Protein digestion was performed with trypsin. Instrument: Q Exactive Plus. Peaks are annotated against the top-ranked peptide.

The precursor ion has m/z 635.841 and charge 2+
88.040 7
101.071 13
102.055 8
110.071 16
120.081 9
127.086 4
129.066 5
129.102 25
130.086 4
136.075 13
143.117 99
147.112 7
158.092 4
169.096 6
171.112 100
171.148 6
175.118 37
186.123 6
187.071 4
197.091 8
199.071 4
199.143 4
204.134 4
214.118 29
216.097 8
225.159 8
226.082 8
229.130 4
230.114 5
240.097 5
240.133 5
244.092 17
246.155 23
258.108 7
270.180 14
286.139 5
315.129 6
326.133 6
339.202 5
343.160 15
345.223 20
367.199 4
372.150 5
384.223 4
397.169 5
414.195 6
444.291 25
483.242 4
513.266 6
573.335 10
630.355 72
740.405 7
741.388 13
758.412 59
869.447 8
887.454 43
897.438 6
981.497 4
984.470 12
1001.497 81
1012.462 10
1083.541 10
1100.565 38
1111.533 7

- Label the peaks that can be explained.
  171.112 [b2] | 143.117 [a2] | 1001.497 [y9] | 630.355 [y6] | 758.412 [y7] | 887.454 [y8] | 1100.565 [y10] | 175.118 [y1] | 214.118 [VN internal] | 444.291 [y4] | 246.155 [y2] | 345.223 [y3] | 244.092 [NE internal] | 343.160 [VNE internal] | 270.180 [b3] | 101.071 [Q immonium] | 741.388 [y7-NH3] | 984.470 [y9-NH3] | 573.335 [y5] | 1083.541 [y10-NH3] | 216.097 [NE-CO internal] | 869.447 [y8-H2O] | 102.055 [E immonium] | 226.082 [NE-H2O internal] | 740.405 [y7-H2O] | 258.108 [EQ internal] | 171.148 [VV-CO internal] | 186.123 [VN-CO internal] | 513.266 [b5] | 315.129 [EQG internal] | 414.195 [QGEV internal] | 372.150 [NEQ internal] | 286.139 [GEV internal] | 230.114 [EQ-CO internal] | 240.097 [EQ-H2O internal] | 367.199 [b4-NH3] | 199.143 [VV internal] | 384.223 [b4] | 229.130 [y2-NH3] | 187.071 [GE internal] | 158.092 [y1-NH3]

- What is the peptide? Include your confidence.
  {"AVVNEQGEVVAR": "99%"}

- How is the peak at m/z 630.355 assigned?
  The signal at m/z 630.355 is annotated y6: the last 6 residues (GEVVAR), charge 1+.

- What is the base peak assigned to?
  The peak at m/z 171.112 belongs to b2, i.e. the first 2 residues (AV), charge 1+.

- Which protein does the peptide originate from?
  dihydrolipoyllysine-residue succinyltransferase (PTTT1_LOCUS31782, A0A8J9SZL0), residues 328 to 339.